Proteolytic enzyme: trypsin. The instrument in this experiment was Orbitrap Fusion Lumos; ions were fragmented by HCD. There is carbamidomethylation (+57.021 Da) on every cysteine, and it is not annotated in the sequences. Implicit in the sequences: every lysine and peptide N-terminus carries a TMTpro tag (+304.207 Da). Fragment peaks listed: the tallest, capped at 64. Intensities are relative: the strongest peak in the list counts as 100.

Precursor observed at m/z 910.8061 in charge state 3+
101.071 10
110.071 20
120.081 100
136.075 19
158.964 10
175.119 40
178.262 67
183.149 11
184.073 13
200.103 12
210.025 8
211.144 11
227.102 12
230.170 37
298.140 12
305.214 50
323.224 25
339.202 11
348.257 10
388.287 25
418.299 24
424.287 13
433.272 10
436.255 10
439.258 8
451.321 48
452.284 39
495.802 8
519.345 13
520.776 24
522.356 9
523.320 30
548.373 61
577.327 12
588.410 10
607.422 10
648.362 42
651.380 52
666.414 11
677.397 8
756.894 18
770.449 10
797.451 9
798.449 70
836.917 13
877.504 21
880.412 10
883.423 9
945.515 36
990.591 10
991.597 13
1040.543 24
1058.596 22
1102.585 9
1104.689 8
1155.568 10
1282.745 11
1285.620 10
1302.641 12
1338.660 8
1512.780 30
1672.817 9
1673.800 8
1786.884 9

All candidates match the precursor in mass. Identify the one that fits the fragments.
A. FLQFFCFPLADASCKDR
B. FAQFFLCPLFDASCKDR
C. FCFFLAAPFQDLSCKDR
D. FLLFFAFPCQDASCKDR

B = FAQFFLCPLFDASCKDR. The b and y ions that match come to 5 for A, 15 for B, 2 for C and 5 for D.

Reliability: confident, 99%
Peaks accounted for: 175.119 [y1]; 1040.543 [y6]; 520.776 [y6++]; 1155.568 [y7]; 1302.641 [y8]; 1512.780 [y10]; 756.894 [y10++]; 1672.817 [y11]; 836.917 [y11++]; 452.284 [b1]; 523.320 [b2]; 651.380 [b3]; 798.449 [b4]; 945.515 [b5]; 1058.596 [b6]; 1285.620 [y8-NH3]; 424.287 [a1]; 770.449 [a4]; 183.149 [PL-CO internal]; 200.103 [AQ internal]; 211.144 [PL internal]; 101.071 [imm(Q)]; 120.081 [imm(F)]; 305.214 [intact tag]